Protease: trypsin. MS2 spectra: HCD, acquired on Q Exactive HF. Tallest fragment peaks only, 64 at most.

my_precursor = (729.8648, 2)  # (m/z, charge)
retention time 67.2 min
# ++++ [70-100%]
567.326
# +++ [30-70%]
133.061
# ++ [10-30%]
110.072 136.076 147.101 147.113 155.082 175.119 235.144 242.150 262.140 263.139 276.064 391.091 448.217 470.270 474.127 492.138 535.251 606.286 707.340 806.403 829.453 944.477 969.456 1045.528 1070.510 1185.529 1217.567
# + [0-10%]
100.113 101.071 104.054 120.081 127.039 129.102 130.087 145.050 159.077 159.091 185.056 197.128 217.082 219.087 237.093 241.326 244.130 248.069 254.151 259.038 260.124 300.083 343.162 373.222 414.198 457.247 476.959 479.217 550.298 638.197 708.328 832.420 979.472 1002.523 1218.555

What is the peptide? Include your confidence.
{"AGLGDTDVYPPPTR": "near certain, 99%"}

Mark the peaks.
101.071: a2, 136.076: immonium Y, 175.119: y1, 242.150: b3, 343.162: int GLGD, 373.222: y3, 414.198: b5, 470.270: y4, 550.298: y5-NH3, 567.326: y5, 829.453: y7, 944.477: y8, 1045.528: y9, 1217.567: y11

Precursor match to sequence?
m/z (calc) = 729.8648; error = 0.0 ppm.

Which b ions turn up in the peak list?
b3 and b5.

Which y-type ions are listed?
y1, y3, y4, y5, y7, y8, y9 and y11.